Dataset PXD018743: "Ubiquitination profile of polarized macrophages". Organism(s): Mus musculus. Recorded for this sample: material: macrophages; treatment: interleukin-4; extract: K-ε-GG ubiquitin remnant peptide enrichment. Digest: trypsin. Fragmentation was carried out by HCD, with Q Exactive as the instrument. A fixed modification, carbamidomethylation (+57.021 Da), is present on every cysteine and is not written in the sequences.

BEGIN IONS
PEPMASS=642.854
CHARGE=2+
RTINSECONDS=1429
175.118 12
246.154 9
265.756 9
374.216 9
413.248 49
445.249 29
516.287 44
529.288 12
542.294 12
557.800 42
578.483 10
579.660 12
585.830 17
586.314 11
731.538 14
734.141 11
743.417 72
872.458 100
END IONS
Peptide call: LGK(gg)EVQAAQAR 99%
Modified residues: a diglycine remnant of ubiquitin on K3; Elemental formula: C53H93N19O18; Bonds covered: 9 of 10; From protein: Apolipoprotein E (Apoe, P08226); Location: 103-113; Organism: Mus musculus; Order not shown by the fragments: V5-Q6
Annotated peaks:
175.118,y1+
246.154,y2+
374.216,y3+
413.248,b3+
445.249,y4+
516.287,y5+
542.294,b4+
557.800,y9++
586.314,y10++
743.417,y7+
872.458,y8+